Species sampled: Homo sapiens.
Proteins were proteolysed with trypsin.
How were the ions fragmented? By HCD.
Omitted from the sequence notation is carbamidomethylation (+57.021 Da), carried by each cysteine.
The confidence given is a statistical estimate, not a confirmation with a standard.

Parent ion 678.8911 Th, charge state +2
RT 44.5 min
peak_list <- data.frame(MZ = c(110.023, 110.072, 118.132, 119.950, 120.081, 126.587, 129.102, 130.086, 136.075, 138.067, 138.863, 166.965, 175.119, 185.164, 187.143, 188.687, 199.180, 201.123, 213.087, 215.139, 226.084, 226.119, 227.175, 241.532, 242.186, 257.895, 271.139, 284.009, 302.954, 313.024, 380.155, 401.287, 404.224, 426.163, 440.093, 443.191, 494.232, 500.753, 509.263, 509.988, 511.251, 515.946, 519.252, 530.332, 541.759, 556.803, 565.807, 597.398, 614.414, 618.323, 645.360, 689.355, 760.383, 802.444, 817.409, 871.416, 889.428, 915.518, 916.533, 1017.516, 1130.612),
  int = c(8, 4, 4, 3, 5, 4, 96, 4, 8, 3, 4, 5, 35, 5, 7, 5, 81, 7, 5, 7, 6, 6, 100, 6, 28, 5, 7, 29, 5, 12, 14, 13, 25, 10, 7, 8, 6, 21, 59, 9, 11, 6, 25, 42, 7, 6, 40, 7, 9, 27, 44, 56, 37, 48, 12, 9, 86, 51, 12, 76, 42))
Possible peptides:
1. LLLKEDDELIR, probability 99%
Mods: none
Elemental formula: C60H105N15O20
Calculated monoisotopic mass: 1355.7660 Da
Matched intensity: 55%
Backbone bonds with an ion: 8 of 10
Protein: Enhancer of polycomb homolog 1 (EPC1, Q9H2F5)
Position in protein: 162-172
Taxon: Homo sapiens
Precursor neutral mass: 1355.768 Da
Peak identities: y1 at 175.119, y3 at 401.287, y4 at 530.332, y5 at 645.360, y6 at 760.383, y7 at 889.428, y8 at 1017.516, y8++ at 509.263, y9 at 1130.612, y9++ at 565.807, b2 at 227.175, b5 at 597.398, y7-H2O at 871.416, y8-NH3++ at 500.753, y9-H2O++ at 556.803, a2 at 199.180, internal LK at 242.186